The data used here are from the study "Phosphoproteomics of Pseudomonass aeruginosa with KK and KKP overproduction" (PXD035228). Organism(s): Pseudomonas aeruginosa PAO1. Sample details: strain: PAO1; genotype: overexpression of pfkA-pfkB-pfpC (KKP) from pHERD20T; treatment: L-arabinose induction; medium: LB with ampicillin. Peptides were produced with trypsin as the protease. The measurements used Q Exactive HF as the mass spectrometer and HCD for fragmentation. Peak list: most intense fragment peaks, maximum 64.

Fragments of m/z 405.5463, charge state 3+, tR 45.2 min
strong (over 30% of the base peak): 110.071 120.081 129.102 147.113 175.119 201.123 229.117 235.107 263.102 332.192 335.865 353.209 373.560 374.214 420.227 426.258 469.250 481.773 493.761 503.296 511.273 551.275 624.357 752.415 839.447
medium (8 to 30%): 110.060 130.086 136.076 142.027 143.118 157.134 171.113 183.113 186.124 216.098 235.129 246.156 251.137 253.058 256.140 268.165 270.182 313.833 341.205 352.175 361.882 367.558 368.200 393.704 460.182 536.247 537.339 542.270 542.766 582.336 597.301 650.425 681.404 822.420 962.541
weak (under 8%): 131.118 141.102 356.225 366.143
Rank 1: IDFSQLHQAR
Posterior probability: 99%
Runners-up: none
PTMs: none
Calculated mass: 1213.6204 Da
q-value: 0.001
From protein: chitinase (chiC, Q9I1H5)
Species: Pseudomonas aeruginosa
Observed mass: 1213.617 Da
Order not fixed by the main ion series: none
Peaks accounted for:
175.119 y1
246.156 y2
374.214 y3
511.273 y4
256.140 y4^2+
624.357 y5
752.415 y6
839.447 y7
420.227 y7^2+
493.761 y8^2+
551.275 y9^2+
229.117 b2
368.200 y6-NH3^2+
822.420 y7-NH3
542.270 y9-H2O^2+
542.766 y9-NH3^2+
201.123 a2
216.098 internal SQ
235.107 internal FS
263.102 internal DF
110.071 imm. H
120.081 imm. F